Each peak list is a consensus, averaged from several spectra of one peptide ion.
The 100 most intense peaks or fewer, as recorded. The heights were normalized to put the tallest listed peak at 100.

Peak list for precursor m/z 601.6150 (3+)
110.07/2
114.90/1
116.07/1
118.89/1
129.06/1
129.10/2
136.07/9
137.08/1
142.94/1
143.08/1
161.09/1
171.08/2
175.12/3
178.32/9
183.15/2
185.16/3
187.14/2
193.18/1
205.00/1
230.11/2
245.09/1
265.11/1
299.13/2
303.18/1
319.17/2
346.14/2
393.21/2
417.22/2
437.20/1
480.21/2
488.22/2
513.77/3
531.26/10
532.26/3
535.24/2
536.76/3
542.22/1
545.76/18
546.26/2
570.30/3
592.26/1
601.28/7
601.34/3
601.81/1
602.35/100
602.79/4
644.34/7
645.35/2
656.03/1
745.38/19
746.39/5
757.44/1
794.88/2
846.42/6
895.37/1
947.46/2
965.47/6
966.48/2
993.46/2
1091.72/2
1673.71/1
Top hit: STQYETQGYTINNAGR (prob. 0.99)
Modified residues: none; Calculated monoisotopic mass: 1801.8231 Da; Intensity explained: 30%; Cleavages seen: 9 of 15; Source protein: Hydrogenase-1 large chain (hyaB, P0ACD8); Protein's organism: Escherichia coli
What each peak is: 745.38 -> y7, 531.26 -> y5, 136.07 -> immonium Y, 644.34 -> y6, 965.47 -> y9, 746.39 -> y7 M+1, 532.26 -> y5 M+1, 175.12 -> y1, 966.48 -> y9 M+1, 417.22 -> y4, 230.11 -> internal-TQ, 645.35 -> y6 M+1, 299.13 -> b3-H2O, 171.08 -> b2-H2O, 480.21 -> b4, 947.46 -> y9-H2O, 895.37 -> b8, 303.18 -> y3, 161.09 -> a2, 265.11 -> internal-YT, 129.06 -> internal-AG, 137.08 -> immonium Y M+1

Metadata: The sample derives from Escherichia coli. MS2 fragmentation method: HCD.